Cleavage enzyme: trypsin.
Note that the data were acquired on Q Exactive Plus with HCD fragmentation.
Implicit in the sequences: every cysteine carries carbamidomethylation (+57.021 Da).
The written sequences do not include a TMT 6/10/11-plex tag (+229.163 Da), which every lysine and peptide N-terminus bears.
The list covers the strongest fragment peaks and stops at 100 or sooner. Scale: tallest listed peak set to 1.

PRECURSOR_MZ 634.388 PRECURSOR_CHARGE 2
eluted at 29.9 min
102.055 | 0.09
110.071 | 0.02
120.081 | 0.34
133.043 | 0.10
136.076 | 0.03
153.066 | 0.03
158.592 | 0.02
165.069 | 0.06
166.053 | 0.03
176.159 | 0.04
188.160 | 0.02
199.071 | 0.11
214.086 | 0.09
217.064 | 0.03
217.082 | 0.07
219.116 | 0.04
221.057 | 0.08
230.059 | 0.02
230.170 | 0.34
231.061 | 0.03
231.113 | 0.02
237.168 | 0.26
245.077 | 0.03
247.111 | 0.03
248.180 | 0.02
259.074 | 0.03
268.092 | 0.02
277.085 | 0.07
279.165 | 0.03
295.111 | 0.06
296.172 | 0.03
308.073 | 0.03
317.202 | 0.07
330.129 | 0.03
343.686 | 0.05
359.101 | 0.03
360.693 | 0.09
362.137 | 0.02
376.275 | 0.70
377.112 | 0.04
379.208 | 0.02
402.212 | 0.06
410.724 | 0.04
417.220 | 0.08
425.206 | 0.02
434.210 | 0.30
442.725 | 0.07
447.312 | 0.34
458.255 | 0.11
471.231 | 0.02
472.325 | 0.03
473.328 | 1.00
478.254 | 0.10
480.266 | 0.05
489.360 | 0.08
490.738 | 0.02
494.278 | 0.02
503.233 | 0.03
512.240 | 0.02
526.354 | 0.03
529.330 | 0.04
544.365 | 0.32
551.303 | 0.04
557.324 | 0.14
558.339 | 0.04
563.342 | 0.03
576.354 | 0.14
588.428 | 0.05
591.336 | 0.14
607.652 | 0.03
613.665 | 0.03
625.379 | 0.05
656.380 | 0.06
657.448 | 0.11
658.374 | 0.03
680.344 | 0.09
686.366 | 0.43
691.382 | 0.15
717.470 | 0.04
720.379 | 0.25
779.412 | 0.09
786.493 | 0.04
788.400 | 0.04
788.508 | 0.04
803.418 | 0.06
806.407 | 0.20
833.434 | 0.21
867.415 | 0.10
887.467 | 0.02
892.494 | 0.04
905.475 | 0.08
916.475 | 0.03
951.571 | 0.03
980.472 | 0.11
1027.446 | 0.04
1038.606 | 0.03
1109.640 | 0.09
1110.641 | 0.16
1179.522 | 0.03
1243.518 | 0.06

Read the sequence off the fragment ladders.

Neutral precursor mass: 1266.761 Da, from m/z 634.388 at charge 2+.

y ions, from the C-terminus, starting at water plus a proton (19.018):
y1 376.275: +357.257 = K(+229.16)
y2 489.360: +113.085 = L/I
y3 588.428: +99.068 = V
y4 717.470: +129.042 = E
y5 788.508: +71.038 = A
y6 951.571: +163.063 = Y
Interval from the last y ion to the full peptide (MH+): 316.20 = S with the terminal +229.16

Series: b; read from: N-terminus; start: a proton (1.007):
b1 317.202: +316.195 = S with the terminal +229.16
b2 480.266: +163.064 = Y
b3 551.303: +71.037 = A
b4 680.344: +129.041 = E
b5 779.412: +99.068 = V
b6 892.494: +113.082 = L/I
Last b -> MH+ - H2O (whole peptide): 357.26 = K(+229.16)

Result: SYAEVIK, 1266.759 Da (calculated). The ladders do not distinguish L from I.

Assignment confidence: 0.99
Fragment assignments: y1 376.275 | y2 489.360 | y3 588.428 | y4 717.470 | y5 788.508 | y6 951.571 | b1 317.202 | b2 480.266 | b3 551.303 | b4 680.344 | b5 779.412 | b6 892.494 | p-H2O++ 625.379 | immonium E 102.055 | immonium Y 136.076 | cleaved tag 230.170
Likely also present: TM[Oxidation]LEM[Oxidation]CSEIAPK/3 at m/z 633.99, with y2 473.328 | b2 478.254 | y3 544.365 | b3 591.336 | y4 657.448 | b4 720.379 | y5 786.493 | b5 867.415 | b6 1027.446 | b8 1243.518